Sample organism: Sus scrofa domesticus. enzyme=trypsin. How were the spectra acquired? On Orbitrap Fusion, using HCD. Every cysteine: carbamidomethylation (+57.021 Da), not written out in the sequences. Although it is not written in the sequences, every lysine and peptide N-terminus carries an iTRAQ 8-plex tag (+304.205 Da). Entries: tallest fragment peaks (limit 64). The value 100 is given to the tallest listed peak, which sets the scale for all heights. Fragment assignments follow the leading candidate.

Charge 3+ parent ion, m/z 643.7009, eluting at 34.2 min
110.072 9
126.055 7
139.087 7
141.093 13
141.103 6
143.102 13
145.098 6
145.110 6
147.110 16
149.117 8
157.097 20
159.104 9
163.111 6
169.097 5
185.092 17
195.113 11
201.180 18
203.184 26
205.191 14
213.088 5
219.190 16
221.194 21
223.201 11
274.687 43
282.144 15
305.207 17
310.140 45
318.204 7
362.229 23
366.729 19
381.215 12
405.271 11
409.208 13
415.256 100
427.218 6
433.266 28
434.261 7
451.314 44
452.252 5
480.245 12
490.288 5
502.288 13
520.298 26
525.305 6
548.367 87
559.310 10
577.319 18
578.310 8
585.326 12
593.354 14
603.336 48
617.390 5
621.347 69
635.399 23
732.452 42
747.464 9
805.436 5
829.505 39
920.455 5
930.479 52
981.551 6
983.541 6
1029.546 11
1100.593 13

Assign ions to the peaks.
451.314  y1 +K
548.367  y2 +P
274.687  y2(2+)
635.399  y3 +S
318.204  y3(2+)
732.452  y4 +P
366.729  y4(2+)
829.505  y5 +P
415.256  y5(2+)
362.229  b1 +G
433.266  b2 +A
520.298  b3 +S
621.347  b4 +T
930.479  b7 +PPD
1029.546  b8 +V
1100.593  b9 +A
617.390  y3-18
502.288  b3-18
603.336  b4-18
405.271  a2
593.354  a4
141.103  int AP-28
157.097  int PS-28
169.097  int AP
185.092  int PS
195.113  int PP
213.088  int PD
282.144  int PPS
310.140  int PPD
409.208  int PPDV
480.245  int PPDVA

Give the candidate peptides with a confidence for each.
GASTPPDVAPPSPK, 99%

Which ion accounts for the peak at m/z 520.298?
The peak at m/z 520.298 comes from b3, that is, the first 3 residues (GAS), charge 1+.

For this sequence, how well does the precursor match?
m/z (calc) = 643.7016; error = -1.0 ppm.